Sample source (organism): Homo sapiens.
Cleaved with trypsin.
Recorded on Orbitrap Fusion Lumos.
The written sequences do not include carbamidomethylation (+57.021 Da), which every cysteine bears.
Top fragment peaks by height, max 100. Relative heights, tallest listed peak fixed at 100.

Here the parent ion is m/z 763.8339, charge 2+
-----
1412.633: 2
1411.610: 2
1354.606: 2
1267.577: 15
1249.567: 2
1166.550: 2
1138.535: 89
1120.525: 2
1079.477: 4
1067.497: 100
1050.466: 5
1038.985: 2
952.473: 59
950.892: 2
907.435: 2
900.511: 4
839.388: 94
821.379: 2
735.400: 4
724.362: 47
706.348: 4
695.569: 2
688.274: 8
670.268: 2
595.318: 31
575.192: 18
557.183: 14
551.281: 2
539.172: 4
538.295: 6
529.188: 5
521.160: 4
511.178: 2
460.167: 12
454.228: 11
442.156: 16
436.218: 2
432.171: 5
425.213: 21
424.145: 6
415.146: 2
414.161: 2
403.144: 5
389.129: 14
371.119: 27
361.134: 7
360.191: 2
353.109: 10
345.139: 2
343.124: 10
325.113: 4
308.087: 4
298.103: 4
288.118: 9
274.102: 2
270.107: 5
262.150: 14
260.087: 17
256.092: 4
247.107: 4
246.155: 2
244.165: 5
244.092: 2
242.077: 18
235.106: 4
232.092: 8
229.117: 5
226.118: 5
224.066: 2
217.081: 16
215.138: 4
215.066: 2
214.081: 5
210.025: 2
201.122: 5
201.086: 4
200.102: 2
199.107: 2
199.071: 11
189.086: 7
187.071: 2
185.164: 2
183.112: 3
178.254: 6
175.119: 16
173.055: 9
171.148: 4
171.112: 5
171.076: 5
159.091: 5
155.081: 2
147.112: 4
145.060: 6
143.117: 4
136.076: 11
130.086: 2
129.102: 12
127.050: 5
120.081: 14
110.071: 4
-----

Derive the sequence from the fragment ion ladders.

The neutral mass is 1525.653 Da for the 2+ precursor at m/z 763.8339.

y ions in order from the C-terminus, measured from water plus a proton (19.018):
y1 175.119: +156.101 = R
y2 262.150: +87.031 = S
y3 425.213: +163.063 = Y
y4 538.295: +113.082 = L/I
y5 595.318: +57.023 = G
y6 724.362: +129.044 = E
y7 839.388: +115.026 = D
y8 952.473: +113.085 = L/I
y9 1067.497: +115.024 = D
y10 1138.535: +71.038 = A
y11 1267.577: +129.042 = E
y12 1354.606: +87.029 = S
End of the y ladder to MH+: 172.05 = a gap, perhaps D + G

Beginning at a proton (1.007), read the b ions from the N-terminus:
b2 173.055: +172.048 = a gap, perhaps D + G
b3 260.087: +87.032 = S
b4 389.129: +129.042 = E
b5 460.167: +71.038 = A
b6 575.192: +115.025 = D
b7 688.274: +113.082 = L/I

That gives [gap 172.048]SEADLDEGLYSR; these steps do not settle the rest. I and L are not distinguished.

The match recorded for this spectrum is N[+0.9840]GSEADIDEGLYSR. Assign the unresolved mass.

172.048: N[+0.9840]G, 172.048 by calculation
Peptide mass: 1525.653 Da (calculated).

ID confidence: 99%
Interpreted peaks: 136.076 [Imm-Y], 143.117 [internal GL-CO], 145.060 [a2+], 171.112 [internal GL], 173.055 [b2+], 175.119 [y1+], 187.071 [internal AD], 189.086 [internal SE-CO], 199.071 [internal SE-H2O], 201.086 [internal EA], 201.122 [internal DI-CO], 217.081 [internal SE], 229.117 [internal DI], 232.092 [a3+], 242.077 [b3-H2O+], 256.092 [internal GSE-H2O], 260.087 [b3+], 262.150 [y2+], 270.107 [internal SEA-H2O], 274.102 [internal GSE], 288.118 [internal SEA], 345.139 [internal GSEA], 361.134 [a4+], 371.119 [b4-H2O+], 389.129 [b4+], 403.144 [internal SEAD], 425.213 [y3+], 432.171 [a5+], 442.156 [b5-H2O+], 460.167 [b5+], 538.295 [y4+], 557.183 [b6-H2O+], 575.192 [b6+], 595.318 [y5+], 670.268 [b7-H2O+], 688.274 [b7+], 706.348 [y6-H2O+], 724.362 [y6+], 821.379 [y7-H2O+], 839.388 [y7+], 952.473 [y8+], 1050.466 [y9-NH3+], 1067.497 [y9+], 1120.525 [y10-H2O+], 1138.535 [y10+], 1249.567 [y11-H2O+], 1267.577 [y11+], 1354.606 [y12+]